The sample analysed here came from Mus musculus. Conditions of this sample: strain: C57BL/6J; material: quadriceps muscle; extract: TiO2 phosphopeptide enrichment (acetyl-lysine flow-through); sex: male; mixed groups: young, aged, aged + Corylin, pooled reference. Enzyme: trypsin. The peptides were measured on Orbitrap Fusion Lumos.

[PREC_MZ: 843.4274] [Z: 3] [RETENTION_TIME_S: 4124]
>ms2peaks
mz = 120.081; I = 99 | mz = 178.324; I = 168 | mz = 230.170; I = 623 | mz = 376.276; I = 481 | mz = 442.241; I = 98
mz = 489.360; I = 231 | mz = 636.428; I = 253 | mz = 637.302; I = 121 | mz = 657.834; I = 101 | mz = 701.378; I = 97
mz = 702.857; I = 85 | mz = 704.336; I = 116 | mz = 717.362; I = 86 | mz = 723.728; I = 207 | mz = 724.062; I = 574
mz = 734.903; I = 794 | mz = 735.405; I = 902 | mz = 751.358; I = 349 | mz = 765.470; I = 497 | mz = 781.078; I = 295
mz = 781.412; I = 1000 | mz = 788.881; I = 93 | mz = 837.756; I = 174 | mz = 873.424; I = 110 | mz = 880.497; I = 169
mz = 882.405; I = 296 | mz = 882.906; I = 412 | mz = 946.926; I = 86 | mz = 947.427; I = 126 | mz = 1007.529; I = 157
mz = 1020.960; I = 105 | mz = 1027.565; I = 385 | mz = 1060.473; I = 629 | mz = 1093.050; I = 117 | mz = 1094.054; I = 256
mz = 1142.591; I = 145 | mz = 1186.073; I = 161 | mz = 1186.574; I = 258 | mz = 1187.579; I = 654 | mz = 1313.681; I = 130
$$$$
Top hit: [TMT6plex]-DGDK[Lactyl]NNDGRIDFDEFLK[TMT6plex] 75%
Annotated peaks: imm. F (120.081), intact tag (230.170), y1 (376.276), int. DGRI (442.241), y2 (489.360), y3 (636.428), b9++ (637.302), b4 (717.362), y10++ (734.903), y10++ isotope (735.405), b11++ (751.358), y4 (765.470), parent-NH3+++ (837.756), y5 (880.497), b13++ (882.405), b13++ isotope (882.906), b14++ (946.926), b14++ isotope (947.427), y6 (1027.565), b7 (1060.473), y7 (1142.591)